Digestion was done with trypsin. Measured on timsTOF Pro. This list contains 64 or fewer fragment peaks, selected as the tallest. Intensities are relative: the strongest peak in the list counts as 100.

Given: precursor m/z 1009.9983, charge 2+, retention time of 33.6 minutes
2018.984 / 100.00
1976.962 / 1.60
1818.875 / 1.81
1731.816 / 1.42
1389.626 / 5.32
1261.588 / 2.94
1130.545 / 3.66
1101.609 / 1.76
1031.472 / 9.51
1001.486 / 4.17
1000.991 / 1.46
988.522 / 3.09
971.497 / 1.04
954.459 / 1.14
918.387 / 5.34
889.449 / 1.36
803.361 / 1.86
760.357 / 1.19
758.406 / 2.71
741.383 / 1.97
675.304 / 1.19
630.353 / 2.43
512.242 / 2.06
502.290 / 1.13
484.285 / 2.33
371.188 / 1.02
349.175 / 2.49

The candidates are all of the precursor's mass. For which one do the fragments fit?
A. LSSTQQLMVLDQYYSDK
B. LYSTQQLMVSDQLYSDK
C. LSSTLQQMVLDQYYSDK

C

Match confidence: confident
Marked peaks: 349.175 y3, 371.188 b4-H2O, 484.285 b5-H2O, 502.290 b5, 512.242 y4, 630.353 b6, 675.304 y5, 741.383 b7-NH3, 758.406 b7, 803.361 y6, 889.449 b8, 918.387 y7, 971.497 b9-NH3, 988.522 b9, 1000.991 parent-H2O^2, 1001.486 parent-NH3^2, 1031.472 y8, 1101.609 b10, 1130.545 y9, 1261.588 y10, 1389.626 y11, 1731.816 y14, 1818.875 y15, 2018.984 parent